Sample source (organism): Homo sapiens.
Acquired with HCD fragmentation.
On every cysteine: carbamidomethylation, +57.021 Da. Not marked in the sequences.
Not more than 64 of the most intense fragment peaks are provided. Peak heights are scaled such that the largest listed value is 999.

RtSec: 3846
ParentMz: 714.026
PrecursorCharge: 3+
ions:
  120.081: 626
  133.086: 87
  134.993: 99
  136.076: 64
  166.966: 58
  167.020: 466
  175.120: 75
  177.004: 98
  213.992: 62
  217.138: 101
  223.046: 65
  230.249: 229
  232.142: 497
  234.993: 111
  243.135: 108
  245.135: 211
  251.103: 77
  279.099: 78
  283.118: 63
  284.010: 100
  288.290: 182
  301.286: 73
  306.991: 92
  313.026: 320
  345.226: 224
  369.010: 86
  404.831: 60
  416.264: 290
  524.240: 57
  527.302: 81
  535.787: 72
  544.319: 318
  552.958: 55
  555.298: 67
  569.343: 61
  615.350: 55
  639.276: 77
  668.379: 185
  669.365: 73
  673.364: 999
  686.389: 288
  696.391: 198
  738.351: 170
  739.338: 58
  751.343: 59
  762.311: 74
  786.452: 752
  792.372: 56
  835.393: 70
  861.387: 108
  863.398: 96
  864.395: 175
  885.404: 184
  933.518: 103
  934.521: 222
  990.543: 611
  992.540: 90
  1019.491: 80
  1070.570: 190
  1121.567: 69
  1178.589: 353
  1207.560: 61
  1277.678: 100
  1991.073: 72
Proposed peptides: {"MLAEFDGVVGMGFIEQAIGR": 0.99}
Elemental formula: C95H150N24O28S2
Calculated monoisotopic mass: 2139.0493 Da
Share of listed intensity explained: 53%
Source protein: Renin (REN, P00797)
Residues: 186-205
Organism: Homo sapiens
Precursor neutral mass: 2139.056 Da
Order not fixed by the main ion series: M1-L2, A3-V8
Labelled peaks:
175.12	y1
232.14	y2
345.23	y3
416.26	y4
544.32	y5
673.36	y6
786.45	y7
933.52	y8
990.54	y9
1121.57	y10
1178.59	y11
1277.68	y12
245.14	b2
863.40	b8
1019.49	b10
1207.56	b12
527.30	y5-NH3
217.14	a2
243.14	IE internal
120.08	F immonium